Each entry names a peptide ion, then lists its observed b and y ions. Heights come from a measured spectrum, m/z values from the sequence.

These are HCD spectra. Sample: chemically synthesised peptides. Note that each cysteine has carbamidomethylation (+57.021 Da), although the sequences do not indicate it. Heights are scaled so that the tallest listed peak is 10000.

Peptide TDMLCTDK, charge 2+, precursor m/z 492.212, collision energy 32
[147.11]=700 "y1" / [217.08]=6699 "b2" / [262.14]=1200 "y2" / [348.12]=1200 "b3" / [363.19]=2500 "y3" /
[384.17]=300 "y6(2+)" / [461.21]=200 "b4" / [523.22]=6499 "y4" / [621.24]=300 "b5" / [636.30]=6602 "y5" /
[767.34]=10000 "y6" / [882.37]=4199 "y7"

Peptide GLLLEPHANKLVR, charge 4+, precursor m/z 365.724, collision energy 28
[171.11]=1000 "b2" / [175.12]=700 "y1" / [274.19]=400 "y2" / [284.20]=200 "b3" / [312.19]=600 "y8(3+)" /
[350.73]=200 "y6(2+)" / [387.27]=400 "y3" / [392.90]=200 "y10(3+)" / [419.26]=4500 "y7(2+)" / [430.59]=200 "y11(3+)" /
[467.78]=10000 "y8(2+)" / [468.29]=4800 "y12(3+)" / [515.37]=200 "y4" / [532.30]=1700 "y9(2+)" / [588.85]=2500 "y10(2+)" /
[629.41]=800 "y5" / [700.45]=1700 "y6" / [837.51]=600 "y7" / [934.56]=400 "y8"

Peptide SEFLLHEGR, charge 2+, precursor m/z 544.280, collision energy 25
[175.12]=300 "y1" / [217.08]=4199 "b2" / [232.14]=1801 "y2" / [249.62]=300 "y4(2+)" / [306.17]=700 "y5(2+)" /
[361.18]=2300 "y3" / [362.71]=1400 "y6(2+)" / [364.15]=6299 "b3" / [436.24]=10000 "y7(2+)" / [477.23]=3101 "b4" /
[498.24]=9199 "y4" / [500.76]=1000 "y8(2+)" / [590.32]=1000 "b5" / [611.33]=8198 "y5" / [724.41]=3799 "y6" /
[727.38]=800 "b6" / [856.42]=900 "b7" / [871.48]=3601 "y7" / [913.44]=100 "b8"

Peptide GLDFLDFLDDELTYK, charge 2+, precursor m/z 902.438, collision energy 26
[147.11]=800 "y1" / [171.11]=1300 "b2" / [286.14]=5400 "b3" / [310.18]=1200 "y2" / [411.22]=2300 "y3" /
[433.21]=3701 "b4" / [524.31]=1000 "y4" / [546.29]=2000 "b5" / [653.35]=1000 "y5" / [661.32]=1500 "b6" /
[768.38]=1200 "y6" / [808.39]=1200 "b7" / [883.40]=5000 "y7" / [996.49]=5000 "y8" / [1143.56]=5400 "y9" /
[1258.58]=10000 "y10" / [1371.67]=3999 "y11" / [1518.74]=800 "y12"

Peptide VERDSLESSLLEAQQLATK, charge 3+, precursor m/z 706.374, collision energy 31
[147.11]=3250 "y1" / [229.12]=750 "b2" / [248.16]=3250 "y2" / [319.20]=3250 "y3" / [415.21]=1000 "b7(2+)" /
[432.28]=2250 "y4" / [502.24]=750 "b9(2+)" / [560.34]=2500 "y5" / [688.40]=3250 "y6" / [700.36]=3250 "b6" /
[759.44]=6748 "y7" / [829.41]=3999 "b7" / [888.48]=10000 "y8" / [1001.56]=6250 "y9" / [1003.47]=6001 "b9" /
[1116.55]=7749 "b10" / [1229.64]=1000 "b11"

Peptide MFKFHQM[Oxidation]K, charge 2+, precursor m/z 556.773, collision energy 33
[147.11]=10000 "y1" / [279.12]=2900 "b2" / [294.15]=2300 "y2" / [407.21]=1200 "b3" / [410.20]=1000 "b6(2+)" /
[417.72]=7002 "y6(2+)" / [422.21]=1801 "y3" / [491.25]=6001 "y7(2+)" / [554.28]=3201 "b4" / [559.27]=5200 "y4" /
[691.34]=2000 "b5" / [706.33]=9600 "y5" / [819.40]=1000 "b6" / [834.43]=7598 "y6" / [966.43]=1400 "b7" /
[981.50]=3000 "y7"

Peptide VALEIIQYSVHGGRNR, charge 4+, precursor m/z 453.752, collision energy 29
[171.11]=2200 "b2" / [175.12]=400 "y1" / [187.11]=400 "y5(3+)" / [280.16]=200 "y5(2+)" / [284.20]=700 "b3" /
[289.16]=100 "y2" / [348.69]=900 "y6(2+)" / [349.18]=600 "y9(3+)" / [391.87]=200 "y10(3+)" / [398.22]=600 "y7(2+)" /
[413.24]=1801 "b4" / [429.56]=500 "y11(3+)" / [441.74]=3601 "y8(2+)" / [467.26]=300 "y12(3+)" / [523.27]=10000 "y9(2+)" /
[526.32]=1400 "b5" / [547.97]=200 "y14(3+)" / [559.31]=400 "y5" / [587.30]=9902 "y10(2+)" / [639.41]=200 "b6" /
[643.84]=6602 "y11(2+)" / [696.36]=200 "y6" / [700.38]=5498 "y12(2+)" / [764.90]=3601 "y13(2+)"

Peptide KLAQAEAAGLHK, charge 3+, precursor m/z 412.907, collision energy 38
[147.11]=1786 "y1" / [221.14]=476 "b4(2+)" / [227.64]=476 "y4(2+)" / [242.19]=952 "b2" / [263.16]=952 "y5(2+)" /
[284.17]=10000 "y2" / [313.22]=2620 "b3" / [397.26]=952 "y3" / [441.28]=1786 "b4" / [454.28]=4644 "y4" /
[477.27]=476 "b10(2+)" / [512.32]=2976 "b5" / [525.31]=4048 "y5" / [596.35]=4524 "y6" / [641.36]=1428 "b6" /
[712.40]=476 "b7" / [725.39]=714 "y7" / [796.43]=952 "y8"

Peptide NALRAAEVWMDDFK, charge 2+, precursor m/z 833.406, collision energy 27
[147.11]=3101 "y1" / [294.18]=10000 "y2" / [409.21]=3000 "y3" / [524.24]=2000 "y4" / [655.28]=1700 "y5" /
[686.82]=700 "b12(2+)" / [726.39]=1700 "b7" / [825.46]=4399 "b8" / [841.35]=2100 "y6" / [940.42]=1300 "y7" /
[1011.54]=2800 "b9" / [1142.58]=2100 "b10" / [1211.54]=900 "y10" / [1257.60]=4299 "b11" / [1372.63]=9399 "b12" /
[1519.70]=2300 "b13"

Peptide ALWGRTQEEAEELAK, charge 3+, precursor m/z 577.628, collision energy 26
[147.11]=200 "y1" / [185.13]=900 "b2" / [218.15]=200 "y2" / [331.23]=100 "y3" / [460.28]=100 "y4" /
[589.32]=100 "y5" / [660.36]=300 "y6" / [680.84]=2600 "y12(2+)" / [773.88]=10000 "y13(2+)" / [789.40]=200 "y7" /
[830.42]=200 "y14(2+)" / [918.44]=100 "y8"

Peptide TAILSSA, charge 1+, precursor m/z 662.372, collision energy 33
[173.09]=5400 "b2" / [177.09]=1899 "y2" / [264.12]=1400 "y3" / [286.18]=10000 "b3" / [377.20]=700 "y4" /
[399.26]=800 "b4" / [486.29]=500 "b5"

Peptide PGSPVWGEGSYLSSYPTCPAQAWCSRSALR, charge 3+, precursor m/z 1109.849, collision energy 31
[155.08]=4138 "b2" / [175.12]=4482 "y1" / [242.11]=9312 "b3" / [339.17]=3447 "b4" / [425.22]=690 "y7(2+)" /
[438.23]=6553 "b5" / [553.78]=690 "y9(2+)" / [624.31]=3794 "b6" / [653.33]=690 "y11(2+)" / [681.34]=690 "b7" /
[701.85]=2759 "y12(2+)" / [781.87]=1379 "y13(2+)" / [810.38]=1035 "b8" / [832.39]=1724 "y14(2+)" / [880.92]=8276 "y15(2+)" /
[954.43]=690 "b10" / [962.45]=3103 "y16(2+)" / [1005.97]=2069 "y17(2+)" / [1049.48]=6895 "y18(2+)" / [1106.03]=3447 "y19(2+)" /
[1187.56]=2413 "y20(2+)" / [1231.07]=1035 "y21(2+)" / [1259.58]=6206 "y22(2+)" / [1324.10]=3447 "y23(2+)" / [1352.62]=10000 "y24(2+)" /
[1445.66]=6895 "y25(2+)" / [1495.19]=1035 "y26(2+)" / [1543.72]=1379 "y27(2+)"

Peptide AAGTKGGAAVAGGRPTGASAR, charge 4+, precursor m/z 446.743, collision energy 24
[143.08]=300 "b2" / [334.18]=700 "y11(3+)" / [343.19]=300 "b9(2+)" / [367.20]=200 "y12(3+)" / [392.72]=400 "b10(2+)" /
[436.74]=600 "y9(2+)" / [465.25]=6499 "y10(2+)" / [495.27]=200 "y17(3+)" / [500.77]=10000 "y11(2+)" / [528.96]=100 "y18(3+)" /
[543.29]=500 "b7" / [547.96]=2800 "y19(3+)" / [550.30]=1500 "y12(2+)" / [571.64]=800 "y20(3+)" / [585.82]=200 "y13(2+)" /
[614.33]=800 "b8" / [659.35]=200 "y7" / [678.36]=400 "y16(2+)" / [685.36]=3701 "b9" / [784.43]=900 "b10"